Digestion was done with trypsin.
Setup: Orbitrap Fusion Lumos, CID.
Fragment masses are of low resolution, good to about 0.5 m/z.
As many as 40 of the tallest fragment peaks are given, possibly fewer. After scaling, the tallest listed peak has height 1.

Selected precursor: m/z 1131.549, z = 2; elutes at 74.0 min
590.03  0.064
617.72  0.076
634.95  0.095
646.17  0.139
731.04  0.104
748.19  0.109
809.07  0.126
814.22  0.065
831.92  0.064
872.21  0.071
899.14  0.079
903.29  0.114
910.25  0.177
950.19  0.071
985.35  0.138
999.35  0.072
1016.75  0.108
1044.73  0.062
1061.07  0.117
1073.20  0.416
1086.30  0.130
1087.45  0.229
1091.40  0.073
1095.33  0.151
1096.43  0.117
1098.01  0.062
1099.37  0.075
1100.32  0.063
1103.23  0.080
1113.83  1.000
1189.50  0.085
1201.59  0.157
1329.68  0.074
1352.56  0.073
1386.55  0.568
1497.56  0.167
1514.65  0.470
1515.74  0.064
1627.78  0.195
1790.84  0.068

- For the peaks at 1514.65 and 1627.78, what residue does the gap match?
  That is a gap of 113.13, so it matches leucine or isoleucine (L/I) (residue mass 113.08).

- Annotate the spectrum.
  634.95 [b5+], 646.17 [y6+], 731.04 [b6-NH3+], 748.19 [b6+], 809.07 [y7+], 814.22 [y14++], 910.25 [y8+], 1061.07 [b9+], 1073.20 [y9+], 1189.50 [b10+], 1201.59 [y10+], 1329.68 [y11+], 1352.56 [b11+], 1386.55 [y12+], 1497.56 [y13-NH3+], 1514.65 [y13+], 1515.74 [y13+ isotope], 1627.78 [y14+], 1790.84 [y15+]

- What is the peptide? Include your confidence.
  LEDNYIQGQQYTYSGEILK
How sure: 0.99
Runners-up: nothing close

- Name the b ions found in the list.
  b5, b6, b9, b10 and b11.

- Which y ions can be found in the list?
  y6, y7, y8, y9, y10, y11, y12, y13, y14 and y15.

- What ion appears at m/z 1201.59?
  The signal at m/z 1201.59 corresponds to y10+, namely the last 10 residues (QYTYSGEILK), charge 1+.

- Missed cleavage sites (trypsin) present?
  There are none.